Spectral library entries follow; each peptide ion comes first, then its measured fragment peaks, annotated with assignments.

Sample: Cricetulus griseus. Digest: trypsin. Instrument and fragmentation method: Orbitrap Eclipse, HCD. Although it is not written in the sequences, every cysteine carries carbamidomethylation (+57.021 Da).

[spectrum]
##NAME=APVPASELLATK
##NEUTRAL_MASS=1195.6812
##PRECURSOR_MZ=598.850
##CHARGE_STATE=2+
1028.601, 102 (y10);
985.501, 14;
960.474, 14;
929.532, 999 (y9);
911.522, 30 (y9-18);
832.479, 74 (y8);
783.426, 20;
774.401, 13;
765.415, 19 (b8);
761.442, 77 (y7);
682.379, 41;
674.410, 10 (y6);
611.342, 41 (internal-PASELL);
583.347, 10;
563.331, 16 (y11^2);
545.368, 22 (y5);
541.782, 11;
514.805, 44 (y10^2);
498.257, 30 (internal-PASEL);
465.270, 447 (y9^2);
456.265, 29 (y9-18^2);
432.283, 24 (y4);
385.173, 16 (internal-PASE);
365.220, 11 (b4);
319.199, 21 (y3);
268.166, 195 (b3);
248.161, 22 (y2);
244.166, 10;
240.171, 38 (a3);
197.129, 47 (internal-PV);
169.134, 54 (internal-PV-28);
169.097, 465 (b2);
147.113, 22 (y1);
141.103, 131 (a2);
136.076, 18;
129.102, 24 (y1-18);
120.081, 19
Probability: 0.99

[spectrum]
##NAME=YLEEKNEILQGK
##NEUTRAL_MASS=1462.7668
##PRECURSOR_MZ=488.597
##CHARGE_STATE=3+
1058.583, 35 (y9);
929.542, 51 (y8);
906.420, 50 (b7);
863.405, 239;
801.447, 170 (y7);
792.368, 468;
787.428, 35;
786.427, 34;
773.414, 36;
759.400, 125;
743.356, 34;
735.370, 34;
729.426, 44;
725.346, 38;
701.322, 56;
691.378, 86;
687.404, 80 (y6);
675.328, 40;
650.859, 336 (y11^2);
646.316, 82;
642.347, 53 (y11-17^2);
630.283, 86;
629.305, 234;
612.266, 34;
594.318, 250 (y10^2);
585.312, 458 (y10-18^2);
576.801, 75;
576.307, 37;
558.362, 98 (y5);
545.306, 40;
545.268, 73;
529.797, 77 (y9^2);
520.791, 81 (y9-18^2);
517.274, 41;
479.757, 75;
466.241, 148;
465.275, 111 (y8^2);
445.277, 247 (y4);
418.996, 46;
396.688, 34;
346.193, 57;
332.193, 115 (y3);
315.167, 90 (y3-17);
314.183, 56 (y3-18);
299.140, 51;
277.155, 105 (b2);
273.138, 35;
249.160, 563 (a2);
243.134, 68 (internal-LE);
242.150, 48 (internal-LQ);
240.135, 63;
219.080, 42;
215.139, 74 (internal-LE-28);
204.135, 215 (y2);
191.085, 48;
186.124, 43 (y2-18);
185.129, 107;
175.119, 102;
157.134, 133;
147.113, 85 (y1);
143.082, 54;
136.076, 999 (imm(Y));
130.086, 41 (y1-17);
129.102, 288 (y1-18)
Probability: 0.99

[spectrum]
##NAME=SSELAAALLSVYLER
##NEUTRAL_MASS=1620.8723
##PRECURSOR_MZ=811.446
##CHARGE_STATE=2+
1375.690, 166;
1318.771, 110 (y12);
1279.644, 101;
1278.642, 101;
1205.690, 619 (y11);
1134.652, 955 (y10);
1115.571, 308;
1114.566, 138;
1063.616, 797 (y9);
1022.540, 146;
1014.590, 153;
1013.586, 120;
1012.582, 95;
1010.564, 266;
992.579, 732 (y8);
952.505, 99;
951.501, 96;
879.494, 924 (y7);
856.479, 89 (b9);
766.410, 999 (y6);
746.427, 118;
743.394, 198 (b8);
725.387, 96 (b8-18);
712.389, 225;
688.347, 316;
687.845, 112;
679.378, 245 (y5);
630.310, 276 (b7);
612.300, 168 (b7-18);
599.387, 119;
580.310, 345 (y4);
568.299, 181;
559.273, 208 (b6);
541.263, 127 (b6-18);
540.304, 165;
539.215, 96;
488.236, 173 (b5);
470.226, 168 (b5-18);
460.240, 92 (a5);
455.215, 214;
444.282, 187;
417.198, 162 (b4);
399.188, 93 (b4-18);
383.193, 93;
342.130, 90;
330.166, 113 (internal-SEL);
326.171, 200;
304.114, 418 (b3);
286.104, 420 (b3-18);
268.166, 90;
261.123, 144;
244.166, 224;
243.134, 117 (internal-EL);
233.128, 297;
219.149, 187;
197.128, 162;
185.128, 112 (internal-LA);
183.149, 95;
181.632, 129;
181.621, 243;
175.119, 456 (y1);
175.071, 98 (b2);
173.128, 87;
136.076, 177 (imm(Y))
Probability: 0.99